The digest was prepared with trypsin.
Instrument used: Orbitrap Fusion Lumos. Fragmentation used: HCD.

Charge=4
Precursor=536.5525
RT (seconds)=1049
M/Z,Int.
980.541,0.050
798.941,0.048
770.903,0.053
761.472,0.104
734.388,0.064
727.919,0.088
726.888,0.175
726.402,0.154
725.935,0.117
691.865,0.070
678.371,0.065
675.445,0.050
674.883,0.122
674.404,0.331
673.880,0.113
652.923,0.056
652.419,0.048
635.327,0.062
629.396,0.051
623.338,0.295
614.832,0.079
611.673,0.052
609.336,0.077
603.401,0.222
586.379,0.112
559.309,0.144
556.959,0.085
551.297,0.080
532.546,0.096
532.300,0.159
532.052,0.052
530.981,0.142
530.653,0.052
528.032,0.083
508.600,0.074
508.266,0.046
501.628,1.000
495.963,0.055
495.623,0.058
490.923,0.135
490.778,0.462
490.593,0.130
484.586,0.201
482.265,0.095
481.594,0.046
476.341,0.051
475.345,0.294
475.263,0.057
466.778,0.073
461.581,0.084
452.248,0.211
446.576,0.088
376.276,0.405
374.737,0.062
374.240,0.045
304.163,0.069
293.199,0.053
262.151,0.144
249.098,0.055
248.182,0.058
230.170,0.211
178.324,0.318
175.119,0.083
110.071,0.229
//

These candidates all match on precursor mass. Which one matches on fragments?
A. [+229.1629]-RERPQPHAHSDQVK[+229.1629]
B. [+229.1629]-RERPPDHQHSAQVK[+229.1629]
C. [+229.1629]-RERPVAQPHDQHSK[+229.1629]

Option B. Per candidate, the matched b and y ions number 5 for A, 13 for B and 1 for C.

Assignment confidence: very strong, 99%
Annotated peaks:
376.276  y1
475.345  y2
603.401  y3
761.472  y5
980.541  b6
490.778  b6++
559.309  b7++
623.338  b8++
691.865  b9++
461.581  b9+++
490.593  b10+++
770.903  b11++
556.959  b12+++
586.379  y3-NH3
482.265  b6-NH3++
614.832  b8-NH3++
532.052  parent-H2O++++
532.300  parent-NH3++++
110.071  immonium H
230.170  cleaved tag
490.923  b10+++ 13C
532.546  parent-NH3++++ 13C